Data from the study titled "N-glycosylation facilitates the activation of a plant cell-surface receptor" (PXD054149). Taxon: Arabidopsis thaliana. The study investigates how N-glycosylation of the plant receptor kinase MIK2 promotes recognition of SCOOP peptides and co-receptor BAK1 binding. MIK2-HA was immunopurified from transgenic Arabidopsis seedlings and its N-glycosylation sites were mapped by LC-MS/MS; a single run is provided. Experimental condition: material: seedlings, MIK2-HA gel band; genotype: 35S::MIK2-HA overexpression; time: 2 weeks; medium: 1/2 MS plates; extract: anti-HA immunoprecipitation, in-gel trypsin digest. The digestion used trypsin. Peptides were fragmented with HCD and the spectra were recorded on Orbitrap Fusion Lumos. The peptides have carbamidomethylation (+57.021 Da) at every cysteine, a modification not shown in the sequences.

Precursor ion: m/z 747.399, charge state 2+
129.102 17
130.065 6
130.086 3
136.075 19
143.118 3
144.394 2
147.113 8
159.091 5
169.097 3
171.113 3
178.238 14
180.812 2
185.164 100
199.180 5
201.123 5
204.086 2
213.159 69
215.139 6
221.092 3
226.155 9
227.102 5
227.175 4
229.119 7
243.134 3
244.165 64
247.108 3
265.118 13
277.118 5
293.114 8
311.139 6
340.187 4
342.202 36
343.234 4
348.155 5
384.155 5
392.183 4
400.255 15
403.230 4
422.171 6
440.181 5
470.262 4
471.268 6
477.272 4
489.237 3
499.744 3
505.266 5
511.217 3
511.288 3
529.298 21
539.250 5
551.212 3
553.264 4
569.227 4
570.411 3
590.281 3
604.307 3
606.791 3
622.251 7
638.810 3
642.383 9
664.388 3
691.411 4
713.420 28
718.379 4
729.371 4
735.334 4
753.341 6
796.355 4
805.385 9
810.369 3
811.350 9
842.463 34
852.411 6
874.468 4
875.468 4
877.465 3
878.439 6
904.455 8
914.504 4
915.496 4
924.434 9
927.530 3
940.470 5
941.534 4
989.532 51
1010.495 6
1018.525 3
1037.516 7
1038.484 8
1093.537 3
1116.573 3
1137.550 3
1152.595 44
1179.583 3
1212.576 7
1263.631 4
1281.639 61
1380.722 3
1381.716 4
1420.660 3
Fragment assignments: y_1 +K = 147.113 | y_2 +P = 244.165 | y_3 +V = 343.234 | y_4 +G = 400.255 | y_5 +E = 529.298 | y_6 +I = 642.383 | y_7 +A = 713.420 | y_8 +E = 842.463 | y_9 +F = 989.532 | y_10 +Y = 1152.595 | y_11 +E = 1281.639 | b_2 +LV = 213.159 | b_3 +E = 342.202 | b_4 +Y = 505.266 | b_7 +FEA = 852.411 | y_1-H2O = 129.102 | y_1-NH3 = 130.086 | y_2-H2O = 226.155 | y_5-H2O = 511.288 | y_11-H2O = 1263.631 | a_2 = 185.164 | a_4 = 477.272 | int VE-CO = 201.123 | int IE-CO = 215.139 | int VE = 229.119 | int IE = 243.134 | int EY-CO = 265.118 | int FE = 277.118 | int EY = 293.114 | int YF = 311.139 | int FEA = 348.155 | int VEY = 392.183 | int EYF-H2O = 422.171 | int EYF = 440.181 | int YFEA = 511.217 | int VEYF = 539.250 | int EYFE = 569.227 | imm Y = 136.075
Peptide: LVEYFEAIEGVPK, 99%
Elemental formula: C71H108N14O21; Cleavages seen: 11 of 12; From protein: ABC transporter G family member 34 (ABCG34, Q7PC87); Position in protein: 1096-1108; Species: Arabidopsis thaliana; Neutral mass: 1492.783 Da; Order taken from the database: L1-V2